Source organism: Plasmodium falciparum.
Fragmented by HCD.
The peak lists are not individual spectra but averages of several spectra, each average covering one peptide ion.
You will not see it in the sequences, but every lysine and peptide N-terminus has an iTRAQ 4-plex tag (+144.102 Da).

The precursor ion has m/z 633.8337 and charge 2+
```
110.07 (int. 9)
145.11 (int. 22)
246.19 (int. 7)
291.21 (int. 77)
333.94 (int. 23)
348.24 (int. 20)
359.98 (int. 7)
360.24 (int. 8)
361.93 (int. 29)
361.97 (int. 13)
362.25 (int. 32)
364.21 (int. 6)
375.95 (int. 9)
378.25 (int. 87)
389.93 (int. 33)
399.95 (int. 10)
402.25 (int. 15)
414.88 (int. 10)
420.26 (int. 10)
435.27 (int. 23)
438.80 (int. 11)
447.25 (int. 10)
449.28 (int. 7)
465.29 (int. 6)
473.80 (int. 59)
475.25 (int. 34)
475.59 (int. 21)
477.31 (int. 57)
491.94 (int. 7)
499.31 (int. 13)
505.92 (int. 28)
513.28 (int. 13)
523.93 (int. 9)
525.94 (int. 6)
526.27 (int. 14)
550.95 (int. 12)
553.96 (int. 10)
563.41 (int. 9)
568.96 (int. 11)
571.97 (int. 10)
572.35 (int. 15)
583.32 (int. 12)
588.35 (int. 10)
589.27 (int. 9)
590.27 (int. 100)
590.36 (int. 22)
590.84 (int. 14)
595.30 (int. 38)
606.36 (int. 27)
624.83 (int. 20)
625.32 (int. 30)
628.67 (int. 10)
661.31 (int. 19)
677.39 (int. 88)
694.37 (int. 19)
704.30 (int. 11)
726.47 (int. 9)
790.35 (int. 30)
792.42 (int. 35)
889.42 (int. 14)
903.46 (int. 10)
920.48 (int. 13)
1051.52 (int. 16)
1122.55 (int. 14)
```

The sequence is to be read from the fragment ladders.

Precursor m/z 633.8337 at 2+ works out to 1265.653 Da neutral mass.

From the C-terminus, the y series, with water plus one proton (19.018) as its origin:
y1 291.21: +272.19 = K(+144.10)
y2 378.25: +87.04 = S
y3 477.31: +99.06 = V
y4 606.36: +129.05 = E
y5 677.39: +71.03 = A
y6 792.42: +115.03 = D
y7 920.48: +128.06 = Q
y8 1051.52: +131.04 = M
From the final y ion to the whole peptide (MH+): 215.14 = A with the terminal +144.10

With a proton (1.007) as the starting point, the b ladder from the N-terminus reads:
b 590.27: +589.26 = a gap that this step does not resolve
b 661.31: +71.04 = A
b 790.35: +129.04 = E
b 889.42: +99.07 = V
Mass difference, last b ion to MH+ minus H2O: 359.23 = perhaps K(+144.10) + S (order unknown)

The peptide in the match is AMQDAEVSK, at 1265.653 Da by calculation.

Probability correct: 0.99
Fragment ions: 291.21 -> y1, 378.25 -> y2, 477.31 -> y3, 606.36 -> y4, 677.39 -> y5, 792.42 -> y6, 920.48 -> y7, 1051.52 -> y8, 590.27 -> b4, 661.31 -> b5, 790.35 -> b6, 889.42 -> b7, 360.24 -> y2-H2O, 588.35 -> y4-H2O, 903.46 -> y7-NH3, 447.25 -> a3, 624.83 -> parent-H2O++, 625.32 -> parent-NH3++, 145.11 -> cleaved tag